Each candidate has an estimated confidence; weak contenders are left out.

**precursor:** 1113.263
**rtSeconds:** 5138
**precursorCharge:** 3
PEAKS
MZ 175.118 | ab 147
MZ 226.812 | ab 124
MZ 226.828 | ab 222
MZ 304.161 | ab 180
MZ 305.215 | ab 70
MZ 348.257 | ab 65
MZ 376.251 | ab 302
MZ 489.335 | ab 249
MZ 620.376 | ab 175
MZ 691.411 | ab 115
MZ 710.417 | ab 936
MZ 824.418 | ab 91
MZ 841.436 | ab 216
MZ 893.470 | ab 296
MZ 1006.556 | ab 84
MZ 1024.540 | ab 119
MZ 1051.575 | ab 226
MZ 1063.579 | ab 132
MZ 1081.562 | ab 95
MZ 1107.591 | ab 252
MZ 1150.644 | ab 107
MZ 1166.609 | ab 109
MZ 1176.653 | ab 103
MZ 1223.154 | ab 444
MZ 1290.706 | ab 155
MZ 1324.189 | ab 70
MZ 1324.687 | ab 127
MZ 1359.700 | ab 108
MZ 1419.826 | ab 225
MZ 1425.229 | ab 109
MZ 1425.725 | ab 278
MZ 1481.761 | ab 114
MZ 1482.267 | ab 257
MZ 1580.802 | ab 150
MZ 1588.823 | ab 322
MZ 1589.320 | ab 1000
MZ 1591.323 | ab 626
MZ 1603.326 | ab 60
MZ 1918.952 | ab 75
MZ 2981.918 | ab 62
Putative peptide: (+304.21)-AIMASDLGLNPNSAGSDIRVPLPPLTEER, near certain, 99%
Mods: a TMTpro tag on the N-terminus
Elemental formula: C138[13C]7H242N38[15N]2O47S
Monoisotopic mass: 3336.7672 Da
Matched intensity: 74%
Bond coverage: 16 of 28
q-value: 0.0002
Explained peaks: y1 at 175.118; y2 at 304.161; y7 at 841.436; y9 at 1051.575; y10 at 1150.644; y12 at 1419.826; y12^2+ at 710.417; y19^2+ at 1024.540; y20^2+ at 1081.562; y22^2+ at 1166.609; y23^2+ at 1223.154; y25^2+ at 1324.189; y26^2+ at 1359.700; y27^2+ at 1425.229; y28^2+ at 1481.761; b1 at 376.251; b2 at 489.335; b3 at 620.376; b4 at 691.411; b6 at 893.470; b7 at 1006.556; b8 at 1063.579; b9 at 1176.653; b10 at 1290.706; b13 at 1588.823; b17 at 1918.952; y7-17 at 824.418; a1 at 348.257; p-17^3+ at 1107.591; whole tag at 305.215; y25^2+ M+1 at 1324.687; y27^2+ M+1 at 1425.725; y28^2+ M+1 at 1482.267

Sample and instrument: Cleaved with trypsin. Tandem mass spectra were obtained on Orbitrap Fusion Lumos.